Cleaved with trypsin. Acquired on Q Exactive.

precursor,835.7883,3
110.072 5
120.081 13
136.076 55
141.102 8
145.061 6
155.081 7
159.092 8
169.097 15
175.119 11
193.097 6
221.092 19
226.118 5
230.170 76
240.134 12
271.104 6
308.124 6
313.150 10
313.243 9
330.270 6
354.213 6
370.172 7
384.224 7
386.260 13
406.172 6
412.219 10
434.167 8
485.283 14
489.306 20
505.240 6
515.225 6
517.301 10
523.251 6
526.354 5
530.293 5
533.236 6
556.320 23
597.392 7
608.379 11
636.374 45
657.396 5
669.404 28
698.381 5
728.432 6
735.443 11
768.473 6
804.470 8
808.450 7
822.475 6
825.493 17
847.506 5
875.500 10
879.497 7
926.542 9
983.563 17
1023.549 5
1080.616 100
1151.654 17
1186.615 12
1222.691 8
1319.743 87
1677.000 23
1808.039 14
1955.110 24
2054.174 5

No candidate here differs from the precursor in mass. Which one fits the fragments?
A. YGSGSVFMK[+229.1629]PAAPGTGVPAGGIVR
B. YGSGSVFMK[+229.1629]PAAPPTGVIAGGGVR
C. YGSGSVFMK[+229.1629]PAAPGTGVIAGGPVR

The answer is C, YGSGSVFMK[+229.1629]PAAPGTGVIAGGPVR.

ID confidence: firm
Interpreted peaks: 120.081 -> imm(F), 136.076 -> imm(Y), 141.102 -> internal-PA-CO, 145.061 -> internal-GS, 155.081 -> internal-PG, 169.097 -> internal-PA, 175.119 -> y1, 193.097 -> a2, 221.092 -> b2, 226.118 -> internal-APG, 230.170 -> whole tag, 240.134 -> internal-PAA, 308.124 -> b3, 313.150 -> internal-PGTG, 354.213 -> y3-NH3, 412.219 -> internal-PGTGV, 434.167 -> b5-H2O, 485.283 -> y5, 489.306 -> internal-MK[+229.1629], 526.354 -> internal-K[+229.1629]PA, 533.236 -> b6-H2O, 556.320 -> y6, 597.392 -> internal-K[+229.1629]PAA, 636.374 -> internal-FMK[+229.1629], 657.396 -> internal-MK[+229.1629]PA, 669.404 -> y7, 735.443 -> internal-VFMK[+229.1629], 768.473 -> y8, 825.493 -> y9, 926.542 -> y10, 983.563 -> y11, 1080.616 -> y12, 1151.654 -> y13, 1186.615 -> b9, 1222.691 -> y14, 1319.743 -> y15, 1677.000 -> y16, 1808.039 -> y17, 1955.110 -> y18, 2054.174 -> y19